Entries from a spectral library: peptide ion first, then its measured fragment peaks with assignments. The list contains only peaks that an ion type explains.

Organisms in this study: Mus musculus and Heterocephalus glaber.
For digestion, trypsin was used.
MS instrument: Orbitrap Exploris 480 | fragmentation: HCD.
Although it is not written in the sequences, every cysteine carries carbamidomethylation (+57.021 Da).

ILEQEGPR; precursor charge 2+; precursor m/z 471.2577
199.18   255 (a2)
227.18   168 (b2)
329.19   184 (y3)
414.72   106 (y7 2+)
569.27   150 (y5-NH3)
586.30   215 (y5)
715.34   1000 (y6)
828.43   416 (y7)
Confidence: confident, 98%

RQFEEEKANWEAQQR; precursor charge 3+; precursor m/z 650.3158
159.09   232 (W immonium)
175.12   143 (y1)
500.75   381 (b8-H2O 2+)
502.27   715 (y4)
509.75   348 (b8 2+)
561.28   234 (b4)
566.77   148 (b9 2+)
631.32   1000 (y5)
644.64   174 (precursor-NH3 3+)
662.32   154 (a5)
690.32   273 (b5)
817.39   547 (y6)
819.37   711 (b6)
931.44   483 (y7)
1002.48   475 (y8)
Confidence: confident, 99%

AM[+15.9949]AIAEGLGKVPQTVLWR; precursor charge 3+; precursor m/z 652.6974
155.08   55 (b2-CH4SO)
157.13   64 (int AI-CO)
175.12   39 (y1)
185.13   37 (int AI)
186.12   98 (int GK)
219.08   274 (b2)
226.12   44 (b3-CH4SO)
258.11   63 (int AEG)
290.12   308 (b3)
371.19   30 (int IAEG)
375.21   74 (a4)
403.20   52 (b4)
450.26   114 (y7 2+)
592.35   42 (y10 2+)
674.40   87 (y5)
677.41   52 (y12 2+)
741.92   47 (y13 2+)
742.43   49 (y13 2+ 13C)
777.44   206 (y14 2+)
802.46   55 (y6)
833.98   64 (y15 2+)
869.50   112 (y16 2+)
899.51   1000 (y7)
998.58   225 (y8)
1126.67   38 (y9)
1183.70   148 (y10)
1353.80   36 (y12)
Confidence: confident, 99%

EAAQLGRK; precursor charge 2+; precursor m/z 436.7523
173.09   434 (a2)
292.68   266 (y5-NH3 2+)
336.71   401 (y6 2+)
360.24   633 (y3)
427.75   686 (precursor-H2O 2+)
473.32   1000 (y4)
584.36   394 (y5-NH3)
672.42   646 (y6)
Confidence: confident, 99%